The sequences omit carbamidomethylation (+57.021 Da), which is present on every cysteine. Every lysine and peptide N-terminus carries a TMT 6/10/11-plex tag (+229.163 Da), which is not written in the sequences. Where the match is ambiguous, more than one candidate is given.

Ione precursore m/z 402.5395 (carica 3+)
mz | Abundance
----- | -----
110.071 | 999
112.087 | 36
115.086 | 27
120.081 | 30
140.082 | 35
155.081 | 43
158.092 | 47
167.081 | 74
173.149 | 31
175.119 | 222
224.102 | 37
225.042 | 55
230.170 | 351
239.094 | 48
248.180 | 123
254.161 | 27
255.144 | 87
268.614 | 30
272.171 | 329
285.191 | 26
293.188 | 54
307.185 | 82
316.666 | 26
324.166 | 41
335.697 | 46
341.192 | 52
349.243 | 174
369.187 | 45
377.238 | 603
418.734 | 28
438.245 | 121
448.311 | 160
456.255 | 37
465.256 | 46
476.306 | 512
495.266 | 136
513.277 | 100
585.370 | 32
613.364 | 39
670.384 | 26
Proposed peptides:
1. FVHGPS[+79.9663]PR	near certain, 99%
Modifications: phosphorylation on S6; Formula: C49[13C]4H82N14[15N]O15P; Theoretical neutral mass: 1204.5957 Da; Intensity explained: 85%; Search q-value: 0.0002; Order not fixed by the main ion series: P5-S6
Peaks accounted for: immonium H = 110.071 | immonium R-NH3 = 112.087 | immonium F = 120.081 | internal GP = 155.081 | y1-NH3 = 158.092 | y1 = 175.119 | tag ion = 230.170 | y2-H2O = 254.161 | y2-NH3 = 255.144 | y4 2+ = 268.614 | y2 = 272.171 | b3 2+ = 307.185 | y6-H3PO4 2+ = 316.666 | b4 2+ = 335.697 | y3-H3PO4 = 341.192 | a1 = 349.243 | b1 = 377.238 | b6-H3PO4 2+ = 418.734 | y4-H3PO4 = 438.245 | a2 = 448.311 | b2 = 476.306 | y5-H3PO4 = 495.266 | a3 = 585.370 | b3 = 613.364 | b4 = 670.384

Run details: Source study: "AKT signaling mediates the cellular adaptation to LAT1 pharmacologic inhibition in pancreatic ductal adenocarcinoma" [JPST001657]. Source species: Homo sapiens. The peptides result from digestion with trypsin. Measured on Q Exactive.